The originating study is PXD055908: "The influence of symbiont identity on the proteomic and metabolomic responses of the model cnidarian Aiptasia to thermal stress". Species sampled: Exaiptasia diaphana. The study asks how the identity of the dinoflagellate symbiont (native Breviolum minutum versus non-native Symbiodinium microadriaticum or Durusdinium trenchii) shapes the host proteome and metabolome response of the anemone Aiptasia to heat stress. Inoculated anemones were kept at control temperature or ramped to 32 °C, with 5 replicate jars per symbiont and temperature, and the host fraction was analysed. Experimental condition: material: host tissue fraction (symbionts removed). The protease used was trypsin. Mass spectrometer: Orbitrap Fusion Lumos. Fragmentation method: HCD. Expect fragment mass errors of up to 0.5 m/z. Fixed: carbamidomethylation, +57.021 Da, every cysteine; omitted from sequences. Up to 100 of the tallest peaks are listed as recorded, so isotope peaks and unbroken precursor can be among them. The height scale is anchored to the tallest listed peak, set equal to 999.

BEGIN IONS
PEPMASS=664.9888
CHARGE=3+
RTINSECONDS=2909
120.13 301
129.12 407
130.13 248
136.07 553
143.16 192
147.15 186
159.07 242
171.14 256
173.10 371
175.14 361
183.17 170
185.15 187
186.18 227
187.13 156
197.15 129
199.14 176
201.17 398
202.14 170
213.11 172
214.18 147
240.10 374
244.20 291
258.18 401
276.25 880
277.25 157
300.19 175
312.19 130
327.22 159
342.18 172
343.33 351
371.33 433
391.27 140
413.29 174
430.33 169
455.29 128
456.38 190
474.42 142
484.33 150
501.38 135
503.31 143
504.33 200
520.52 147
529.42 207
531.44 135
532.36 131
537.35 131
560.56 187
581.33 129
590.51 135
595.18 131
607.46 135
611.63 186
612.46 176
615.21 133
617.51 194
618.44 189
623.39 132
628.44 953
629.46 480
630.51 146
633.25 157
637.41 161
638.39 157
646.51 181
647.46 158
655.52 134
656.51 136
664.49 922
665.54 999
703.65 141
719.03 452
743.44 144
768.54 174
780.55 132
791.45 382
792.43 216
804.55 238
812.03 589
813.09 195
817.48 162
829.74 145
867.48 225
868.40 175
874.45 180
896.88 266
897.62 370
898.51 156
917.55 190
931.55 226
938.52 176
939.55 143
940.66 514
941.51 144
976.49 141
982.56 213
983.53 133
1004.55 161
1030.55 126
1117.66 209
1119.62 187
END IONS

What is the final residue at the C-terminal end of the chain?
Residue: arginine (R).

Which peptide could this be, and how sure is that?
LSGLSVSDDHDSYILDTR
Probability correct: 99%
Not ruled out: none

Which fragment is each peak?
- imm. Y, 136.07
- a2, 173.10
- y1, 175.14
- b2-H2O, 183.17
- b2, 201.17
- b3, 258.18
- y2, 276.25
- b4, 371.33
- y3, 391.27
- a5, 430.33
- y4, 504.33
- y9++, 560.56
- b12++, 607.46
- y12++, 719.03
- y13++, 768.54
- y6, 780.55
- y14++, 812.03
- y7, 867.48
- b9, 874.45
- y16++, 896.88
- y17++, 940.66
- y8, 982.56
- y8 isotope, 983.53
- y9, 1119.62

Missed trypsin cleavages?
Missed sites: 0.

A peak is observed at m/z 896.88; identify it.
m/z 896.88 corresponds to y16++, i.e. the last 16 residues (GLSVSDDHDSYILDTR), charge 2+.